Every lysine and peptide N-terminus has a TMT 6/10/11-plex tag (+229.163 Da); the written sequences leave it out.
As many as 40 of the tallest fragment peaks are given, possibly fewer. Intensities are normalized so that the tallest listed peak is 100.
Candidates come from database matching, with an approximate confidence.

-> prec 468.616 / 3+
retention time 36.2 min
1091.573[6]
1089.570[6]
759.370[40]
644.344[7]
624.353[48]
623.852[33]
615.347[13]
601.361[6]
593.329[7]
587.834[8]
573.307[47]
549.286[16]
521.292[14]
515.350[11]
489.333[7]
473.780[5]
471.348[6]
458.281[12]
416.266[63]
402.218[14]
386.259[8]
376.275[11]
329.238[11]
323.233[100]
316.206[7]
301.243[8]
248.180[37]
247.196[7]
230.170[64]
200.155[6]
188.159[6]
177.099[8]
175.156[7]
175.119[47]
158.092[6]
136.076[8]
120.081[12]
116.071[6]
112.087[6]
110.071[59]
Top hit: VEDADLKR [99%]
Mods: only the fixed ones
Molecular formula: C55[13C]8H108N14[15N]2O19
Share of listed intensity explained: 55%
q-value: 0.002
From protein: T-complex protein 1 subunit eta (MAL3P3.6, O77323)
Species: Plasmodium falciparum
Residues the ladder does not order: L6-K7
Ion assignments: y1 (175.119) | y3²⁺ (323.233) | y5²⁺ (416.266) | y6²⁺ (473.780) | b1 (329.238) | b2 (458.281) | b3 (573.307) | b4 (644.344) | b5 (759.370) | y1-NH3 (158.092) | y2-NH3 (515.350) | a1 (301.243) | internal-LK (471.348) | Imm-R-NH3 (112.087) | intact tag (230.170)

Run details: The analysed material came from Plasmodium falciparum. Sample conditions: material: schizont-infected erythrocytes; genotype: PfAIP-2xFKBP-GFP with mCherry-FRB-BirA* ligase; extract: streptavidin enrichment of biotinylated proteins; method: TMT labelling, nanoLC-MS/MS Q Exactive Plus, positive DDA; mixed samples: rapalog-treated and untreated. Proteins were proteolysed with trypsin.